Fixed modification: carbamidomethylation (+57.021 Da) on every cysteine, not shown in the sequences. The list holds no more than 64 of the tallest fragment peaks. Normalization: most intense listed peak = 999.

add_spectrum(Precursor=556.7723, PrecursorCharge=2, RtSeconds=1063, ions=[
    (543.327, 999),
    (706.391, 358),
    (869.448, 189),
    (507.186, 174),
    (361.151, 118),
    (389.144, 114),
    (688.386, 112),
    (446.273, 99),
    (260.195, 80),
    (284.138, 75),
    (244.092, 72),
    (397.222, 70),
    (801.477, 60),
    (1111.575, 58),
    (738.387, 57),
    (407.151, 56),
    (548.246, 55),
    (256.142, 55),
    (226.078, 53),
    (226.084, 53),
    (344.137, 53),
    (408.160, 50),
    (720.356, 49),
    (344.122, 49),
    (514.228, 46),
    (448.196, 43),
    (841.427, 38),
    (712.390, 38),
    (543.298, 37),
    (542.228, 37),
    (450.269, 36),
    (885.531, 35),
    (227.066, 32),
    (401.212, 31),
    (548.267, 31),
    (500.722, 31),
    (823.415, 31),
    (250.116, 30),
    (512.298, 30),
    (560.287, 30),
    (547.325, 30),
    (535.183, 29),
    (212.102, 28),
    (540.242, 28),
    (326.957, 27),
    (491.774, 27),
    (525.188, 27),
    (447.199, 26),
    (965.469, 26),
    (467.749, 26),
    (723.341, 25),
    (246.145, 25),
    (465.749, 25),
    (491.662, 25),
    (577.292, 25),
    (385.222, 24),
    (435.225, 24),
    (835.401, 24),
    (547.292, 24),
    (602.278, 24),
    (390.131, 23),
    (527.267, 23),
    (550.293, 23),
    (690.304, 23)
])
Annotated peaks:
| m/z | ion |
|---|---|
| 260.195 | y2 |
| 446.273 | y3 |
| 543.327 | y4 |
| 706.391 | y5 |
| 869.448 | y6 |
| 435.225 | y6²⁺ |
| 244.092 | b2 |
| 407.151 | b3 |
| 226.084 | b2-H2O |
| 227.066 | b2-NH3 |
| 389.144 | b3-H2O |
| 390.131 | b3-NH3 |
| 548.267 | parent-NH3²⁺ |
| 256.142 | int PW-CO |
| 284.138 | int PW |
| 397.222 | int PWL |
| 447.199 | int YPW |
Ranking:
#1 ENYYPWLK	99%
Precursor error: -3.4 ppm
Share of listed intensity explained: 55%
Bonds covered: 5 of 7

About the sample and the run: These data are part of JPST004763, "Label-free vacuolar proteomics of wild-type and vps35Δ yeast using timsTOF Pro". Sample species: Saccharomyces cerevisiae. Isolated vacuoles digested with the iST kit; label-free DDA-PASEF on a timsTOF Pro; searched against UniProt yeast with PEAKS Studio X at 1% FDR. Recorded for this sample: strain: BY4741; material: isolated vacuoles; genotype: vps35 deletion; time: stationary phase. The peptides come from proteins digested with trypsin. Note that the instrument was timsTOF Pro.